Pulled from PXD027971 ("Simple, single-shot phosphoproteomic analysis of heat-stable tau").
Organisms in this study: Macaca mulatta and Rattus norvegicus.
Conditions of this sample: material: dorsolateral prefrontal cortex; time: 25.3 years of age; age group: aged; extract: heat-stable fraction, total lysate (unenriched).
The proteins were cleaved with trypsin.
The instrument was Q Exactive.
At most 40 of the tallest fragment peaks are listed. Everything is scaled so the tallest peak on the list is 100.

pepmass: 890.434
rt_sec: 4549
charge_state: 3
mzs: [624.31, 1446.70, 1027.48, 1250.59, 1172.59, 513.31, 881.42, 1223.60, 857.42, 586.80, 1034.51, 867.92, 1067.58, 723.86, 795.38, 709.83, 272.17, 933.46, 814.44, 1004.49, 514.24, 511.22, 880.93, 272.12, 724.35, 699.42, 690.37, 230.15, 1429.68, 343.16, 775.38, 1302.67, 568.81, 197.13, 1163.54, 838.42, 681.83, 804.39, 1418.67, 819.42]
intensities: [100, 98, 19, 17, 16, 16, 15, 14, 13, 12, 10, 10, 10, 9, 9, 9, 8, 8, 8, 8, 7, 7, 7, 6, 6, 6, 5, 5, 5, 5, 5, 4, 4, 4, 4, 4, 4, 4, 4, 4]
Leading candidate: GTETKPGQNNPVPVSETNESSIVER (90%)
Calculated mass: 2668.2940 Da
Share of listed intensity explained: 43%
Peak identities: internal PV at 197.13 | internal TK at 230.15 | internal PGQNN at 511.22 | b10^2+ at 514.24 | y6 at 690.37 | y13^2+ at 723.86 | y7 at 819.42 | y8 at 933.46 | b10 at 1027.48 | y9 at 1034.51 | y10 at 1163.54 | b12 at 1223.60 | y11 at 1250.59 | y13-NH3 at 1429.68 | y13 at 1446.70